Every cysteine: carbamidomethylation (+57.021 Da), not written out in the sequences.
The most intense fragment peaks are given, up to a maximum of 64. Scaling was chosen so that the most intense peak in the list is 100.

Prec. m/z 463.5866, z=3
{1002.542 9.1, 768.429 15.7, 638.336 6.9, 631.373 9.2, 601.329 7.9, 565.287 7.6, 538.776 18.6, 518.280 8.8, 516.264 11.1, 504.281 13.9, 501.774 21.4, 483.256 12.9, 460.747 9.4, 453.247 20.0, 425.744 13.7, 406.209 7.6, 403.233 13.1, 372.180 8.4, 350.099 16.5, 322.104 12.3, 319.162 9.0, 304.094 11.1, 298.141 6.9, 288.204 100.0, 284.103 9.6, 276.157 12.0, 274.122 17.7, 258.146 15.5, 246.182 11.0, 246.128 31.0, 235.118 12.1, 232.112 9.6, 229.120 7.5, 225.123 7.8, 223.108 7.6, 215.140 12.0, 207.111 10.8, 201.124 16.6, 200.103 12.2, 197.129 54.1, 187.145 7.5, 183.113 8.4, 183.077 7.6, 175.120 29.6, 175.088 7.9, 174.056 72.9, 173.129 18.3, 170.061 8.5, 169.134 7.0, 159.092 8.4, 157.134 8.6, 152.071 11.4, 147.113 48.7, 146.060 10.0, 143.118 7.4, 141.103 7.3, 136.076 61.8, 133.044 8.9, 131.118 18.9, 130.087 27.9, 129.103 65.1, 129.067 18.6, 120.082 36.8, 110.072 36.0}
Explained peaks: y1 147.113; y2 276.157; y4 518.280; y5 631.373; y6 768.429; y7(2+) 453.247; y8 1002.542; y8(2+) 501.774; y10(2+) 638.336; b2 274.122; y1-18 129.103; y1-17 130.087; y2-18 258.146; a2 246.128; internal PHH 372.180; immonium H 110.072; immonium C(cam) 133.044
Hits: {"LCLPHHILEEK": "99%"}
Elemental formula: C62H101N17O17S
Monoisotopic mass: 1387.7282 Da
Error: +7.0 ppm
Bonds covered: 9 of 10
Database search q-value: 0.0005
Protein: Isoform 2 of Leucine-rich repeat and calponin homology domain-containing protein 1 (LRCH1, Q9Y2L9-2)
Protein's organism: Homo sapiens
Residues whose order the peaks leave open: L8-E9

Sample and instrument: The sample was taken from Homo sapiens. The protein sample was treated with trypsin for digestion. How were the spectra acquired? On Q Exactive, using HCD.